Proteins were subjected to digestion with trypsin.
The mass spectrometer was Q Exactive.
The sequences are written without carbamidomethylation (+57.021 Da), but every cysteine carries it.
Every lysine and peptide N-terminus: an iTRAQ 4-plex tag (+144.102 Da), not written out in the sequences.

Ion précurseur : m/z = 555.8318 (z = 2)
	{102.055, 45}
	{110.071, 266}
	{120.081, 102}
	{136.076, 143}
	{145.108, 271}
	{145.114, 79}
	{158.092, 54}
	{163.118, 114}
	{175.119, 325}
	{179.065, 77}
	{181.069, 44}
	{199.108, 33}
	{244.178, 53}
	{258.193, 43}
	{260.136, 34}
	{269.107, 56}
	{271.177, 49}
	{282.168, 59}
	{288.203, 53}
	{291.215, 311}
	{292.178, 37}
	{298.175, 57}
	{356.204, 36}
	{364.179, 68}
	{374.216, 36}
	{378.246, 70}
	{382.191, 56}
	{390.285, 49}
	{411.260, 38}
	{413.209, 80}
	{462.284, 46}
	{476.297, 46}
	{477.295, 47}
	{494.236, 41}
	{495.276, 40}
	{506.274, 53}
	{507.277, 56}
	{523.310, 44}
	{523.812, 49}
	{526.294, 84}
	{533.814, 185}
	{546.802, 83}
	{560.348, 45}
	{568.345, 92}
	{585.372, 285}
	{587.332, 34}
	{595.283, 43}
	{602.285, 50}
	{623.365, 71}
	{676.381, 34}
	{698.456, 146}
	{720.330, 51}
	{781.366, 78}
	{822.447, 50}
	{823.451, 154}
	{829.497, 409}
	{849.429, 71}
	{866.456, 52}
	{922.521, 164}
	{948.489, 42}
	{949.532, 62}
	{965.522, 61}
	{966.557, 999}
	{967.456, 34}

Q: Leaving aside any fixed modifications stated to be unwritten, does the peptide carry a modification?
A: No reportable modification.

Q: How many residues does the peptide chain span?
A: 8 residues long.

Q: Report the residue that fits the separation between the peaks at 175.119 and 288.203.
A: It works out to 113.084, which fits leucine or isoleucine (L/I) (residue mass 113.084).

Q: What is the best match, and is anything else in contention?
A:
1. HMLPTVLR	98%

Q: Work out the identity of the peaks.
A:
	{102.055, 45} unassigned
	{110.071, 266} immonium H
	{120.081, 102} unassigned
	{136.076, 143} unassigned
	{145.108, 271} cleaved tag
	{145.114, 79} unassigned
	{158.092, 54} y1-NH3
	{163.118, 114} unassigned
	{175.119, 325} y1
	{179.065, 77} unassigned
	{181.069, 44} unassigned
	{199.108, 33} unassigned
	{244.178, 53} unassigned
	{258.193, 43} unassigned
	{260.136, 34} unassigned
	{269.107, 56} unassigned
	{271.177, 49} y2-NH3
	{282.168, 59} b1
	{288.203, 53} y2
	{291.215, 311} unassigned
	{292.178, 37} unassigned
	{298.175, 57} internal-PTV
	{356.204, 36} unassigned
	{364.179, 68} unassigned
	{374.216, 36} unassigned
	{378.246, 70} unassigned
	{382.191, 56} unassigned
	{390.285, 49} unassigned
	{411.260, 38} internal-LPTV
	{413.209, 80} b2
	{462.284, 46} unassigned
	{476.297, 46} unassigned
	{477.295, 47} unassigned
	{494.236, 41} unassigned
	{495.276, 40} unassigned
	{506.274, 53} unassigned
	{507.277, 56} unassigned
	{523.310, 44} unassigned
	{523.812, 49} unassigned
	{526.294, 84} b3
	{533.814, 185} unassigned
	{546.802, 83} unassigned
	{560.348, 45} unassigned
	{568.345, 92} y5-NH3
	{585.372, 285} y5
	{587.332, 34} unassigned
	{595.283, 43} unassigned
	{602.285, 50} unassigned
	{623.365, 71} unassigned
	{676.381, 34} unassigned
	{698.456, 146} y6
	{720.330, 51} unassigned
	{781.366, 78} unassigned
	{822.447, 50} unassigned
	{823.451, 154} unassigned
	{829.497, 409} y7
	{849.429, 71} unassigned
	{866.456, 52} unassigned
	{922.521, 164} unassigned
	{948.489, 42} unassigned
	{949.532, 62} unassigned
	{965.522, 61} unassigned
	{966.557, 999} unassigned
	{967.456, 34} unassigned

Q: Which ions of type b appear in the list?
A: b1, b2 and b3.